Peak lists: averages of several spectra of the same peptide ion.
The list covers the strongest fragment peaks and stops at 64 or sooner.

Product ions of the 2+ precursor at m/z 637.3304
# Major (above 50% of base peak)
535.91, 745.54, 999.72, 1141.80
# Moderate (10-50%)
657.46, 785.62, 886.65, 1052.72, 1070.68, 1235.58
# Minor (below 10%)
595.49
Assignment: VNW(ox)IQQTIAAN
P(correct): 0.99
Alternatives: none close
Mods: oxidation on W3; Molecular formula: C56H88N16O18; Intensity explained: 74%; Cleavages seen: 7 of 10
Fragment matches: 745.54 [y7], 657.46 [b5], 785.62 [b6], 886.65 [b7], 999.72 [b8], 1070.68 [b9], 1141.80 [b10], 1052.72 [b9-H2O]

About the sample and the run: The biological source of the sample is Arabidopsis thaliana. Fragmentation mode: CID. Fragments were measured at unit resolution, so match them within 0.5 m/z.